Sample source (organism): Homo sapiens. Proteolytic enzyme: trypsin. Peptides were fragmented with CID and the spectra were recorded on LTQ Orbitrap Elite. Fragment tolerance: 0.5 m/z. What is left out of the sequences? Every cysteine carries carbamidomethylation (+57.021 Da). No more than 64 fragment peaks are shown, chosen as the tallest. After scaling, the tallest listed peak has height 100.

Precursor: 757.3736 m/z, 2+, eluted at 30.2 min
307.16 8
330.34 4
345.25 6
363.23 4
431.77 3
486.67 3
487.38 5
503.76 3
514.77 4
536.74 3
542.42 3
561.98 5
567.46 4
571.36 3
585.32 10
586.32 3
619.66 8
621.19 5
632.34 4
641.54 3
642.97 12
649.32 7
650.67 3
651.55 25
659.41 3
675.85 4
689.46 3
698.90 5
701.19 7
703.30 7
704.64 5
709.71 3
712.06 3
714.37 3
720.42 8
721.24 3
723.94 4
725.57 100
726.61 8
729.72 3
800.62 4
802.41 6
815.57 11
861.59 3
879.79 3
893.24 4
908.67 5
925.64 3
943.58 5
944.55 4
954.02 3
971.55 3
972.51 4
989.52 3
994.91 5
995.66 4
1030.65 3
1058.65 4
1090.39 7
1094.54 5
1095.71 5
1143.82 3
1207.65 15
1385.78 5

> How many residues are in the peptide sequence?
12 amino acid residues.

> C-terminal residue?
K, that is, lysine.

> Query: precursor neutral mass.
Mass (neutral) 1512.733 Da, computed as (m/z − 1.00728) × 2.

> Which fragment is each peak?
307.16 [y2], 567.46 [y4], 571.36 [b5], 651.55 [y10++], 714.37 [y5], 815.57 [y6], 943.58 [y7], 1058.65 [y8], 1094.54 [b9], 1207.65 [b10]

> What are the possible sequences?
1) LVDQDKTM[Oxidation]FICK: confident

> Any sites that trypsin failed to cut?
After K6; 1 in total.

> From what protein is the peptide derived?
Complement factor I (CFI, P05156), residues 131 to 142.

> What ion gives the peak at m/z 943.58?
m/z 943.58 is assigned as y7, that is, the last 7 residues (KTMFICK), charge 1+.